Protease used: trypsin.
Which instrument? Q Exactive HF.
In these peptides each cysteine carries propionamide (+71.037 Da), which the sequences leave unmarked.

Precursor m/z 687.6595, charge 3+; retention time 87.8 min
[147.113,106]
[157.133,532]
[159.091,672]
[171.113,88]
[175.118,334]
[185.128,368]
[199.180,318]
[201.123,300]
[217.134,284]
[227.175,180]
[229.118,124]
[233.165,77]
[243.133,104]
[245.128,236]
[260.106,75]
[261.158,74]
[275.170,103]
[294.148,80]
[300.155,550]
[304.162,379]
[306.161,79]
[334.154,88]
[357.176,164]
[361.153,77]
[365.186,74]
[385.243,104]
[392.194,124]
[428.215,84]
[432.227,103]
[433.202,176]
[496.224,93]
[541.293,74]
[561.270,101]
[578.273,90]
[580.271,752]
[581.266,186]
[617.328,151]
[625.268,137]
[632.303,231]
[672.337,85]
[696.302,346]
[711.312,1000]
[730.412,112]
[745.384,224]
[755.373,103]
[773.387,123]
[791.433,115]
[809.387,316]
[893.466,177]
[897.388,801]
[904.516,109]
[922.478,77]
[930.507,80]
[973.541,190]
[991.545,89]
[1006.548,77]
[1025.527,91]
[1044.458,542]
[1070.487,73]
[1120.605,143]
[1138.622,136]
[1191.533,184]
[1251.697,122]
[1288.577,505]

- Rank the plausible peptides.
  ALDIGAMTPFFWMFEER, probability 0.99

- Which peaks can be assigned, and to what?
  157.133,a(2)
159.091,imm W
171.113,IG internal
175.118,y(1)
185.128,b(2)
201.123,LD-CO internal
217.134,PF-CO internal
229.118,LD internal
245.128,PF internal
260.106,GAM internal
300.155,b(3)
304.162,y(2)
306.161,FW-CO internal
334.154,FW internal
357.176,DIGA internal
361.153,GAMT internal
392.194,PFF internal
433.202,y(3)
541.293,b(6)
578.273,PFFW internal
580.271,y(4)
672.337,b(7)
711.312,y(5)
745.384,a(8)
755.373,b(8)-H2O
773.387,b(8)
897.388,y(6)
1044.458,y(7)
1191.533,y(8)
1288.577,y(9)

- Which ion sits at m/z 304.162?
  The annotation at m/z 304.162 is y(2), which stands for the last 2 residues (ER), charge 1+.